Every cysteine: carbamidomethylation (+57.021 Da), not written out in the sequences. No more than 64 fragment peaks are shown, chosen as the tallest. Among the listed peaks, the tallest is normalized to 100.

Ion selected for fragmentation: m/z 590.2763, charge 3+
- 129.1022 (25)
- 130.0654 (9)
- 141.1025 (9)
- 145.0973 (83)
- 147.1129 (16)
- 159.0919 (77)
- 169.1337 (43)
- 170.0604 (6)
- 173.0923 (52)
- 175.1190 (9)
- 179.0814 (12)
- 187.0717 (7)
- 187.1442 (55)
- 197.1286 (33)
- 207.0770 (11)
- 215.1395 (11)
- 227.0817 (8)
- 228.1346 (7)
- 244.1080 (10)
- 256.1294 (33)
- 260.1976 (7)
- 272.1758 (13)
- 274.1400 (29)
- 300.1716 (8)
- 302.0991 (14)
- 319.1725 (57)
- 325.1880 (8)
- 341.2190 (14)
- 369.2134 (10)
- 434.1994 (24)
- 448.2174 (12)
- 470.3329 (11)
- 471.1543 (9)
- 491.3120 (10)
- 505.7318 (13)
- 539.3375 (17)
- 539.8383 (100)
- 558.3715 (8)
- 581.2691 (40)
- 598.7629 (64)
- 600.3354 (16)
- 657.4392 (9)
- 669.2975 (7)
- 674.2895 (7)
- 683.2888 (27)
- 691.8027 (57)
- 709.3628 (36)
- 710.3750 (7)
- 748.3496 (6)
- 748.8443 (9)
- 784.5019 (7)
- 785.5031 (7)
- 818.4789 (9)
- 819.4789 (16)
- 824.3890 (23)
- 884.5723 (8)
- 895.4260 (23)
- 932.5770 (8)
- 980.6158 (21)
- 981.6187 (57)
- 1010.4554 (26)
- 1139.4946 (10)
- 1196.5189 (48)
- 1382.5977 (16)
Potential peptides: {"TATLWGEDADKFDGSR": 0.99}
Modifications: none; Chemical formula: C76H113N21O28; Calculated monoisotopic mass: 1767.8064 Da; Precursor mass error: +0.4 ppm; Protein match: Replication protein A 70 kDa DNA-binding subunit (RPA1, P27694); Location: 357-372; Taxon: Homo sapiens
Fragment assignments: a2 (145.0973) | imm. W (159.0919) | y11++ (598.7629) | y12++ (691.8027) | y3 (319.1725) | internal-TL-CO (187.1442) | b2 (173.0923) | y11 (1196.5189) | y5 (581.2691) | y6 (709.3628) | internal-TL-H2O (197.1286) | b3-H2O (256.1294) | b3 (274.1400) | y12-NH3++ (683.2888) | y9 (1010.4554) | y4 (434.1994) | y7 (824.3890) | y8 (895.4260) | y12 (1382.5977) | internal-GED (302.0991) | internal-LW-CO (272.1758) | y9++ (505.7318) | y8++ (448.2174) | internal-TL (215.1395) | internal-WG (244.1080) | b4-H2O (369.2134) | y10 (1139.4946) | y1 (175.1190) | y13++ 13C (748.8443) | internal-LW (300.1716) | internal-GE (187.0717) | y13++ (748.3496)

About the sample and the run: Source species: Homo sapiens. Conditions of this sample: clinical group: histologically normal; time: adult; material: monocytes; extract: basic reversed-phase peptide fractionation; method: basic reversed-phase fractionation, LTQ Orbitrap Elite; fraction: 18. Fragmented using HCD.